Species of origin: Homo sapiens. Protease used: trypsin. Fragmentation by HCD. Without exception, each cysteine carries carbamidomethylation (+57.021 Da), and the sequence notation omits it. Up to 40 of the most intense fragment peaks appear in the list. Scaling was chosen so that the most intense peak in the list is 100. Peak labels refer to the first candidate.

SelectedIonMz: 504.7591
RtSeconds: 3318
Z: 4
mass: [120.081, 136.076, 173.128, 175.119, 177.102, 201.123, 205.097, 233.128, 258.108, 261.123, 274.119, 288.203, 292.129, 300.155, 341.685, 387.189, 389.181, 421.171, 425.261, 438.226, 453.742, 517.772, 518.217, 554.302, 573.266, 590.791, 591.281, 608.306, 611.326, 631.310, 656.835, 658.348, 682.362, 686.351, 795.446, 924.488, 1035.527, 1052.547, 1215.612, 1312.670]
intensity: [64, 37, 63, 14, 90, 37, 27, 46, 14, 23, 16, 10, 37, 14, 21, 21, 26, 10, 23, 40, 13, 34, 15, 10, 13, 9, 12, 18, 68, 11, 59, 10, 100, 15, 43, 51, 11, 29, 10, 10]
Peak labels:
* 682.362 = y6
* 177.102 = a2
* 611.326 = y5
* 120.081 = imm(F)
* 173.128 = internal SL-CO
* 656.835 = y11^2
* 924.488 = y8
* 233.128 = internal PY-CO
* 795.446 = y7
* 438.226 = y11^3
* 201.123 = internal SL
* 136.076 = imm(Y)
* 292.129 = b3
* 517.772 = y9-H2O^2
* 1052.547 = y9
* 205.097 = b2
* 389.181 = internal PYQ
* 425.261 = y3
* 261.123 = internal PY
* 387.189 = internal SLAD
* 341.685 = y6^2
* 608.306 = y10^2
* 274.119 = b3-H2O
* 686.351 = b7-H2O
* 175.119 = y1
* 258.108 = internal QE
* 300.155 = internal LAD
* 453.742 = y8-H2O^2
* 573.266 = b6-H2O
* 591.281 = b6
* 1035.527 = y9-NH3
* 631.310 = internal PYQEI
* 421.171 = internal YQE
* 1312.670 = y11
* 288.203 = y2
* 1215.612 = y10
* 554.302 = y4
ID: GFSLADIPYQEIAGEHLR (0.99)
Modified residues: none
Chemical formula: C91H138N24O28
Calculated monoisotopic mass: 2015.0112 Da
Precursor mass error: -2.0 ppm
Backbone bonds with an ion: 14 of 17
Protein's organism: Homo sapiens
Order not fixed by the main ion series: G1-F2, L4-D6